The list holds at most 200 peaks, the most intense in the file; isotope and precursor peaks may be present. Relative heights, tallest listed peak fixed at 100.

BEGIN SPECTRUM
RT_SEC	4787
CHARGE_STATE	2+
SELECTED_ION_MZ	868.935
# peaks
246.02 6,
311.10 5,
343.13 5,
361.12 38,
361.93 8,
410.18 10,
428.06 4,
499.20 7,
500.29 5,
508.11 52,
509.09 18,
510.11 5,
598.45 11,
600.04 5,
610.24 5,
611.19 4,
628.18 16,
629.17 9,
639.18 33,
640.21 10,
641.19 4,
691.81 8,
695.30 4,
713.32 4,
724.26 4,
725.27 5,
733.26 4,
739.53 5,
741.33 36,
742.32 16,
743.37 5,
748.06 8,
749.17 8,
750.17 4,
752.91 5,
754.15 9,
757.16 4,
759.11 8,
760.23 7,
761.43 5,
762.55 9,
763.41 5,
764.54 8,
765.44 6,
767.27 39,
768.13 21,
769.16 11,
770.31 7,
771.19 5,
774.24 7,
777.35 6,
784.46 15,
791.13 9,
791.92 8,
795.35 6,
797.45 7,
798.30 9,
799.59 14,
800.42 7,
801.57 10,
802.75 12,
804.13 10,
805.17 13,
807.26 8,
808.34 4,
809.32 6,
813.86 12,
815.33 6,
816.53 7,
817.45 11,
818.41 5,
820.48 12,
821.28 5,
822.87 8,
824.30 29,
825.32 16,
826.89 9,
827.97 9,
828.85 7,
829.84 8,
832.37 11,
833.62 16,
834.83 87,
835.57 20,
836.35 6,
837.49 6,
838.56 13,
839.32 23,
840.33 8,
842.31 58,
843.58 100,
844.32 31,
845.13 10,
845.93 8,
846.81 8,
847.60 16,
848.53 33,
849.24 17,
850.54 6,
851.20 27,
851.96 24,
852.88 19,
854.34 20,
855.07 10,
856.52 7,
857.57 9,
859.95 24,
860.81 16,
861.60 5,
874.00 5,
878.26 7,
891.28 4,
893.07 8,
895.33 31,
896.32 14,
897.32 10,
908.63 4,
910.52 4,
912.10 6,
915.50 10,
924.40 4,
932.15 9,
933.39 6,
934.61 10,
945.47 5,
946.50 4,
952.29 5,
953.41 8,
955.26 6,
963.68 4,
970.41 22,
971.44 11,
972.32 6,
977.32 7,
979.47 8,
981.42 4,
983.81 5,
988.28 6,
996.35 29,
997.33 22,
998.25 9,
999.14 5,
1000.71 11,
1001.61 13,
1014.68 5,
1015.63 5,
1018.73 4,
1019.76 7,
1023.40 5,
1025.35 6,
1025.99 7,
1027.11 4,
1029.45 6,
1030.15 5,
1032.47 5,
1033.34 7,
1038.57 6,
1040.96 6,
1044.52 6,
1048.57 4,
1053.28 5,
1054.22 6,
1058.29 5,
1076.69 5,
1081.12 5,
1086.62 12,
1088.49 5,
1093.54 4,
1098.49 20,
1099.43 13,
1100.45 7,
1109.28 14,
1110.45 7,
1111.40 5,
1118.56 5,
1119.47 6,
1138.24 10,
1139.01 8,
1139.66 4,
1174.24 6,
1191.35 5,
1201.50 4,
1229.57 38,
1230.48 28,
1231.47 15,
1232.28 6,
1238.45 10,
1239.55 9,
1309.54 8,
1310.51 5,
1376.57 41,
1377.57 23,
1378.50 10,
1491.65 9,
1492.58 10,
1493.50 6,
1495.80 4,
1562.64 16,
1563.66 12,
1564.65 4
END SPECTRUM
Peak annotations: y2 at 246.02, y3 at 361.12, y4 at 508.11, y5 at 639.18, y6 at 767.27, y7 at 895.33, y8 at 996.35, y10 at 1238.45, y11 at 1309.54, b4 at 428.06, b5 at 499.20, b6 at 628.18, b7 at 741.33, b8 at 842.31, b9 at 970.41, b10 at 1098.49, b11 at 1229.57, b12 at 1376.57, b13 at 1491.65, b14 at 1562.64, y7-NH3 at 878.26, b3-H2O at 311.10, b4-H2O at 410.18, b6-H2O at 610.24, b8-H2O at 824.30, b9-NH3 at 953.41, precursor-H2O^2 at 859.95, y3+i at 361.93, y4+i at 509.09, y5+i at 640.21, b7+i at 742.32, y6+i at 768.13, b8-H2O+i at 825.32, y7+i at 896.32, b9+i at 971.44, y8+i at 997.33, b10+i at 1099.43, b11+i at 1230.48, y10+i at 1239.55, y11+i at 1310.51, b12+i at 1377.57, b13+i at 1492.58, b14+i at 1563.66
Interpretation: [Carbamidomethyl]-ALSVAELTQQMFDAR
Match confidence: more likely than not
Alternatives: none found
Observed mass: 1735.855 Da

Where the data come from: The sample was digested using trypsin. Note that fragmentation was by CID. Fragment tolerance: 0.5 m/z.